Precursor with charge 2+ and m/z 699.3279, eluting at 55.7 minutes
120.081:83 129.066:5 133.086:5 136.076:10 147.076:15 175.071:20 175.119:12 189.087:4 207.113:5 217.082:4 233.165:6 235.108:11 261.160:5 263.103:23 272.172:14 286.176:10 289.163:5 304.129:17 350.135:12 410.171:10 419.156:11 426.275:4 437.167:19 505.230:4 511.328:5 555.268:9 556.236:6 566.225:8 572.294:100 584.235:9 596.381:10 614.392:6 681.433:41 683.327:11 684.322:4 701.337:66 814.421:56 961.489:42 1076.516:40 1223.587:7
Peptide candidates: {"SSFDFIEPWNR": "99%"}
Modified residues: none; Formula: C65H88N16O19; Calculated monoisotopic mass: 1396.6412 Da; Precursor error: +0.1 ppm; Bonds covered: 8 of 10; Species: Synechocystis sp.; Measured neutral mass: 1396.641 Da; Residues whose order the peaks leave open: P8-W9
What each peak is: 120.08: imm F | 147.08: a2 | 175.07: b2 | 175.12: y1 | 207.11: int. SF-CO | 233.17: int. FI-CO | 235.11: int. SF | 261.16: int. FI | 263.10: int. FD | 289.16: y2 | 304.13: b3-H2O | 350.14: int. SFD | 410.17: int. FDF | 419.16: b4-H2O | 437.17: b4 | 505.23: int. DFIE | 555.27: y4-NH3 | 556.24: a5 | 566.23: b5-H2O | 572.29: y4 | 584.24: b5 | 683.33: y5-H2O | 701.34: y5 | 814.42: y6 | 961.49: y7 | 1076.52: y8 | 1223.59: y9

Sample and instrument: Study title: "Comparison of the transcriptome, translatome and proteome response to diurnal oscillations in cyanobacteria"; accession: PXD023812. The sample is from Synechocystis sp. PCC 6803 substr. GT-I. Recorded for this sample: strain: PCC 6803 substrain GT-I; material: cells; medium: BG-11; setting: turbidostat photobioreactor, artificial day-night light regime, 7% CO2. Protease for the digest: trypsin. MS/MS on Q Exactive HF, fragmentation by HCD.